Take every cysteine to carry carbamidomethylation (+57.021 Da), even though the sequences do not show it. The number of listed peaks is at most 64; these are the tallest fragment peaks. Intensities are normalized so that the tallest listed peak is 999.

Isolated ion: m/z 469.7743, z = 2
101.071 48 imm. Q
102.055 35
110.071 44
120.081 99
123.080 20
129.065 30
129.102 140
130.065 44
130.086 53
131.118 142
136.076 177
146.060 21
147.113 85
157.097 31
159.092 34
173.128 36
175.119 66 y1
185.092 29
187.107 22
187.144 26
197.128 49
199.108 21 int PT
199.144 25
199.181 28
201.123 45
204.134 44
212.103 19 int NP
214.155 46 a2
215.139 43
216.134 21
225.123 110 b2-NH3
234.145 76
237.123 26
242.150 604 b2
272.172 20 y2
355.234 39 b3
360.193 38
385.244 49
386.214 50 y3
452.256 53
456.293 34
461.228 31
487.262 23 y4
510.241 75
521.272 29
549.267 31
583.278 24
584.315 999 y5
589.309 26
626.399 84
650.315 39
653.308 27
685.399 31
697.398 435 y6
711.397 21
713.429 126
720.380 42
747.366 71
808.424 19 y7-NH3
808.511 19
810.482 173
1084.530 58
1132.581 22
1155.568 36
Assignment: LQIPTNPR
Certainty: near certain, 99%
Alternative assignments: none in contention
Modified residues: none; Precursor error: -0.5 ppm; Bond coverage: 6 of 7; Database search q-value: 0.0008; Precursor neutral mass: 937.534 Da; Order not shown by the fragments: L1-Q2

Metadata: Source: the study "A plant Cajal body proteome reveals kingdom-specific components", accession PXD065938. Organism(s): Nicotiana benthamiana. Conditions of this sample: material: leaf nuclear fractions and isolated Cajal bodies; extract: fluorescence-activated sorted nuclei and particles, crosslink reversed; method: label-free, Orbitrap Exploris 480, top20 HCD; pooled peak list. Cleaved with trypsin. Processing: isotope clusters collapsed and converted to charge 1; other peaks left as measured.